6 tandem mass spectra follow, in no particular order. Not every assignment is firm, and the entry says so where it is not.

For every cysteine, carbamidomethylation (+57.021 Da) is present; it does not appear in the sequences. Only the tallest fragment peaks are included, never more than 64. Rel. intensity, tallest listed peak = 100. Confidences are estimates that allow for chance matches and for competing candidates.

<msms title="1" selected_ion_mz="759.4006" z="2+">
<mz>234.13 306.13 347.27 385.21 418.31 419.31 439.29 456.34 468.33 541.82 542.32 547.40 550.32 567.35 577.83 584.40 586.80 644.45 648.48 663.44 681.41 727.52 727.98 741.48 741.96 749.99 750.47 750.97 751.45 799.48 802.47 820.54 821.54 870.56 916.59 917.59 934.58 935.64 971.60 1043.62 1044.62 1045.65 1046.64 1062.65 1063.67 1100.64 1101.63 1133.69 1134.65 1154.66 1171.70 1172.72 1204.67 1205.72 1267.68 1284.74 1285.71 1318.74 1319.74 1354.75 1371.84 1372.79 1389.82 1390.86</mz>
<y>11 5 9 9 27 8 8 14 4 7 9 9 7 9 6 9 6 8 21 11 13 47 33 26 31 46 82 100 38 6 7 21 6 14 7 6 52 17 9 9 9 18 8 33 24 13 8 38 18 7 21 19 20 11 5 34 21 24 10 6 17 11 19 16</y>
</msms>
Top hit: KANAAQNTATEALSK
Match probability: 99%
Modified residues: none; Precursor mass error: +1.4 ppm; Bonds covered: 14 of 14; Precursor neutral mass: 1516.787 Da; Order not fixed by the main ion series: none
Peak assignments: 234.13 y2, 347.27 y3, 418.31 y4, 547.40 y5, 648.48 y6, 820.54 y8, 934.58 y9, 1062.65 y10, 1133.69 y11, 1204.67 y12, 1318.74 y13, 1389.82 y14, 385.21 b4, 456.34 b5, 584.40 b6, 799.48 b8, 870.56 b9, 971.60 b10, 1100.64 b11, 1171.70 b12, 1284.74 b13, 1371.84 b14, 802.47 y8-18, 916.59 y9-18, 1045.65 y10-17, 439.29 b5-17, 567.35 b6-17, 681.41 b7-17, 1154.66 b12-17, 1267.68 b13-17, 1354.75 b14-17, 750.47 precursor-18(2+), 419.31 y4 iso1, 821.54 y8 iso1, 935.64 y9 iso1, 1046.64 y10-17 iso1, 1063.67 y10 iso1, 1101.63 b11 iso1, 1134.65 y11 iso1, 1172.72 b12 iso1, 1205.72 y12 iso1, 1285.71 b13 iso1, 1319.74 y13 iso1, 1390.86 y14 iso1

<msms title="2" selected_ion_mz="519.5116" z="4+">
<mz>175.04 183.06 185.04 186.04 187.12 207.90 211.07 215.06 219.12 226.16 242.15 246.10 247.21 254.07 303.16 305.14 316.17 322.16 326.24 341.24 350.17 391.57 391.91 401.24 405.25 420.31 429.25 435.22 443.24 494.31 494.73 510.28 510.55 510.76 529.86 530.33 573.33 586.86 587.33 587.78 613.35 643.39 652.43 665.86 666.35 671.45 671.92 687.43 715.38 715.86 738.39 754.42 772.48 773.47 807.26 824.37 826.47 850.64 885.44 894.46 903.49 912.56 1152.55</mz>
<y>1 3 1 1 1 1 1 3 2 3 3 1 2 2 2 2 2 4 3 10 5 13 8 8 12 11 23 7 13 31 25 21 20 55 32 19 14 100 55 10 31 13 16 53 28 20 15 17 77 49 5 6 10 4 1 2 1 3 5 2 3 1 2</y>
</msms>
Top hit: KIVSDGN[+0.9840]GMNAWVAWRNR
Match probability: 95%
Modified residues: deamidation on N7; Precursor mass error: +0.3 ppm; Bonds covered: 11 of 17; Precursor neutral mass: 2074.017 Da; Order not fixed by the main ion series: K1-I2, S4-G6, W15-R18
Peak assignments: 316.17 y4(2+), 401.24 y6(2+), 494.31 y7(2+), 529.86 y8(2+), 586.86 y9(2+), 391.57 y9(3+), 652.43 y10(2+), 738.39 y12(2+), 242.15 b2, 341.24 b3, 715.38 b7, 772.48 b8, 903.49 b9, 687.43 b13(2+), 613.35 y4-18, 754.42 b8-18, 443.24 b9-18(2+), 773.47 b8 iso1

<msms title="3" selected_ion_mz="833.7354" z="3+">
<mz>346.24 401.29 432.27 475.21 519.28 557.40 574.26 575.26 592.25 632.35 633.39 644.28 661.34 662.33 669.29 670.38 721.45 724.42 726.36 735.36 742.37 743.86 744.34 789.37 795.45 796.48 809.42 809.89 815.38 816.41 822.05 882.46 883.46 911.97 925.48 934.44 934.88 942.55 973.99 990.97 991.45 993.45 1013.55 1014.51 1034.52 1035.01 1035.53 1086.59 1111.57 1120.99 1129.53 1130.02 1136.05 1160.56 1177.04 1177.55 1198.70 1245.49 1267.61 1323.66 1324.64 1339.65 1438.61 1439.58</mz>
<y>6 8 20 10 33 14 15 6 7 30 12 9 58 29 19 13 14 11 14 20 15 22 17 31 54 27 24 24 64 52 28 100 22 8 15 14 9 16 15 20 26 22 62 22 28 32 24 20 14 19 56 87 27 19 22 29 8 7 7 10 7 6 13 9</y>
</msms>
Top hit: LQSADYRNLDYFMSYISN[+0.9840]GIK
Match probability: 95%
Modified residues: deamidation on N18; Precursor mass error: +2.2 ppm; Bonds covered: 14 of 20; Precursor neutral mass: 2498.184 Da; Order not fixed by the main ion series: L1-Q2, A4-D5, Y6-N8, N18-I20
Peak assignments: 432.27 y4, 519.28 y5, 632.35 y6, 795.45 y7, 882.46 y8, 1013.55 y9, 1160.56 y10, 1323.66 y11, 1438.61 y12, 993.45 y16(2+), 724.42 y18(3+), 1130.02 y19(2+), 475.21 b8(2+), 1339.65 b11, 743.86 b12(2+), 809.42 b13(2+), 934.44 b15(2+), 991.45 b16(2+), 1034.52 b17(2+), 1177.04 b20(2+), 925.48 b15-18(2+), 1111.57 b19-18(2+), 661.34 b6-17 or b11-18(2+), 633.39 y6 iso1, 796.48 y7 iso1, 883.46 y8 iso1, 1014.51 y9 iso1, 1324.64 y11 iso1, 1439.58 y12 iso1

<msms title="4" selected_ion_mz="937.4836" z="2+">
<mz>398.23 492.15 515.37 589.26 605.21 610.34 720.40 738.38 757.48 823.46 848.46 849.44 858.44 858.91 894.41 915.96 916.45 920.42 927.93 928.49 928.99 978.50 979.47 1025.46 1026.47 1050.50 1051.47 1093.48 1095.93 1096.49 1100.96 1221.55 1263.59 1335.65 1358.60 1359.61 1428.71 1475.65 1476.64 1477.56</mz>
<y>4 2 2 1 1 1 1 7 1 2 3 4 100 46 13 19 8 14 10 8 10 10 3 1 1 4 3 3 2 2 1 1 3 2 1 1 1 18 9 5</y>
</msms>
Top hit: KVGIPDNVSDSMDLLAAK picked at isotope +1
Match probability: 50%
Lower-ranked matches: KVGIPDN[+0.9840]VSDSMDLLAAK - 15%
Precursor neutral mass: 1872.953 Da (M+1 peak)
Peak assignments for the first candidate: 515.37 y5, 848.46 y8, 1050.50 y10, 1263.59 y12, 1475.65 y14, 738.38 y14(2+), 398.23 b4, 610.34 b6, 823.46 b8, 1025.46 b10, 1358.60 b13, 927.93 precursor-18(2+), 1051.47 y10 iso1, 1359.61 b13 iso1, 1476.64 y14 iso1

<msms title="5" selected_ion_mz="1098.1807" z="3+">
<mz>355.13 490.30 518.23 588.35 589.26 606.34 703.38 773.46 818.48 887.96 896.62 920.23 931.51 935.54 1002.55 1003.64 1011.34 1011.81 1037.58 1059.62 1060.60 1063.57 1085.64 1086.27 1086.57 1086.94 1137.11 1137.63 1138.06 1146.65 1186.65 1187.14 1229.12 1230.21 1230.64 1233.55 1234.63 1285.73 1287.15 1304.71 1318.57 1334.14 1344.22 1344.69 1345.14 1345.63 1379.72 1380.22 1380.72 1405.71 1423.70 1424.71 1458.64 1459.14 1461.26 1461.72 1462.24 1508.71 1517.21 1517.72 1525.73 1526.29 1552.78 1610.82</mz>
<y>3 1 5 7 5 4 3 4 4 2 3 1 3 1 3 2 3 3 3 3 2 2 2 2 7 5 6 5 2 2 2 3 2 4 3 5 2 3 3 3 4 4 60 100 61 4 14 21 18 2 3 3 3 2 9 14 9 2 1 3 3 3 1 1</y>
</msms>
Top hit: QDQYAPMSVAEQAVSLFTASSGALDDVEVNK and a sodium ion in place of a proton (+21.982 Da), position not fixed by the fragments
Match probability: 90%
Precursor neutral mass: 3291.520 Da
Peak assignments: 818.48 y7, 931.51 y8, 1059.62 y10, 1146.65 y11, 1233.55 y12, 1304.71 y13, 1405.71 y14, 1552.78 y15, 1186.65 y23(2+), 1230.21 y24(2+), 1344.22 y26(2+), 1379.72 y27(2+), 1461.26 y28(2+), 606.34 b5, 355.13 b3-17, 518.23 b4-17, 1423.70 b13-18, 1063.57 a10, 1060.60 y10 iso1, 1234.63 y12 iso1

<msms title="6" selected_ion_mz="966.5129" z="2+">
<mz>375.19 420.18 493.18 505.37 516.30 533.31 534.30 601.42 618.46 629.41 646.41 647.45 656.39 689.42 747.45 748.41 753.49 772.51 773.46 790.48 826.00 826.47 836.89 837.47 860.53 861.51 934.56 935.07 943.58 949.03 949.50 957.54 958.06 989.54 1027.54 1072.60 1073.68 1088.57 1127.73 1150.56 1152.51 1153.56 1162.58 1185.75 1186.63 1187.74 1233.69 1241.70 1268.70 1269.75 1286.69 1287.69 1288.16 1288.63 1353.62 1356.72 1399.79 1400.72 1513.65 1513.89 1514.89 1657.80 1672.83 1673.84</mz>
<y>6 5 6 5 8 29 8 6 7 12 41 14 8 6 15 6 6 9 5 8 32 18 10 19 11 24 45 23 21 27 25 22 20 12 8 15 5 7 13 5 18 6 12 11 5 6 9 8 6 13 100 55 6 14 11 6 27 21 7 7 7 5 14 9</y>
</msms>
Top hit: IPAHNLPTVQ[+0.9840]LGNSNDLK
Match probability: 99%
Modified residues: deamidation on Q10; Precursor mass error: +0.0 ppm; Bonds covered: 12 of 17; Precursor neutral mass: 1931.011 Da; Order not fixed by the main ion series: I1-P2, P7-T8, G12-N13, S14-N15, L17-K18
Peak assignments: 375.19 y3, 747.45 y7, 860.53 y8, 989.54 y9, 1088.57 y10, 1286.69 y12, 1399.79 y13, 1513.89 y14, 826.00 y15(2+), 861.51 y16(2+), 533.31 b5, 646.41 b6, 943.58 b9, 1072.60 b10, 1185.75 b11, 1356.72 b13, 1672.83 b16, 1268.70 y12-18, 1269.75 y12-17, 516.30 b5-17, 629.41 b6-17, 826.47 b8-18, 505.37 a5, 618.46 a6, 957.54 precursor-18(2+), 534.30 b5 iso1, 647.45 b6 iso1, 748.41 y7 iso1, 1073.68 b10 iso1, 1186.63 b11 iso1, 1287.69 y12 iso1, 1400.72 y13 iso1, 1514.89 y14 iso1, 1673.84 b16 iso1

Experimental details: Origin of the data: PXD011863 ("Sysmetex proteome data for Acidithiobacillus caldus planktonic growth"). The biological source of the sample is Acidithiobacillus caldus. The enzyme used for digestion was trypsin. Spectrometer: LTQ Orbitrap Elite. MS2 resolution: low (0.5 m/z tolerance).